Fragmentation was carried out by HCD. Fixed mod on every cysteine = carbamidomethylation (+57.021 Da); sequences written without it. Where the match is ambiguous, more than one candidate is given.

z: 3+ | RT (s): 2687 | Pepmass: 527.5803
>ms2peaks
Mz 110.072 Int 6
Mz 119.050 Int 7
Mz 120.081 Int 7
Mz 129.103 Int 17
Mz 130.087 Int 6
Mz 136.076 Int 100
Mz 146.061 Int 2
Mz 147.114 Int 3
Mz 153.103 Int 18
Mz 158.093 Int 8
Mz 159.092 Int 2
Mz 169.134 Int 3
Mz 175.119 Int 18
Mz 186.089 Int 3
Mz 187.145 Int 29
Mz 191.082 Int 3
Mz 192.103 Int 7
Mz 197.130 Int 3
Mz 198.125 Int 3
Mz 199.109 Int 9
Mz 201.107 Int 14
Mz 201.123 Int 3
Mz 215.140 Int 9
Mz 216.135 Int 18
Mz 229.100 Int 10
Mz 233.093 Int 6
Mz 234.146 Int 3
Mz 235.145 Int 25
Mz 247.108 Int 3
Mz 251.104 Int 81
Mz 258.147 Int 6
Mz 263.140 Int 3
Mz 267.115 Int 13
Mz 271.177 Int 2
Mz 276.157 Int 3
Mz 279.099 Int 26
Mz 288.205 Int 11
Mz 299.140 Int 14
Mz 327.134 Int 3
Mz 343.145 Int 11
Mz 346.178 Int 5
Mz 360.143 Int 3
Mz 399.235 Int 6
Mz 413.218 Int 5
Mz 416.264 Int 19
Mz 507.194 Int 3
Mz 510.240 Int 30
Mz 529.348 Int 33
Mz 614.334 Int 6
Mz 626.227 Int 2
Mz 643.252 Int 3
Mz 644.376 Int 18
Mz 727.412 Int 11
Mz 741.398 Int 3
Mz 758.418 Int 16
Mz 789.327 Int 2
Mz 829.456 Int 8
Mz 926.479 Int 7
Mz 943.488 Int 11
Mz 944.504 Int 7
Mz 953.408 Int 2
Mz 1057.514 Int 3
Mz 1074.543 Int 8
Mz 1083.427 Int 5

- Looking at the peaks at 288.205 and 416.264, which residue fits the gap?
  Measured gap 128.059 versus residue mass 128.059: a match to glutamine (Q).

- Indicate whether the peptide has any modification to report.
  None.

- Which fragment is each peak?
  175.119 -> y1, 288.205 -> y2, 416.264 -> y3, 529.348 -> y4, 644.376 -> y5, 758.418 -> y6, 829.456 -> y7, 1074.543 -> y9, 279.099 -> b2, 507.194 -> b4, 158.093 -> y1-NH3, 271.177 -> y2-NH3, 399.235 -> y3-NH3, 741.398 -> y6-NH3, 926.479 -> y8-NH3, 1057.514 -> y9-NH3, 251.104 -> a2, 186.089 -> internal NA, 201.107 -> internal MP-CO, 229.100 -> internal MP, 343.145 -> internal PMN, 360.143 -> internal MPM, 643.252 -> internal PMNAND, 136.076 -> imm(Y)

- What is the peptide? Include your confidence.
    DYMPMNANDLQLR - 0.99

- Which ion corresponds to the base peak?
  Identity of m/z 136.076: imm(Y) - the immonium ion of tyrosine.

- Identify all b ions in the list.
  b2 and b4.

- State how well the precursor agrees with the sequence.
  m/z calculated: 527.5780. Resulting error: +4.3 ppm.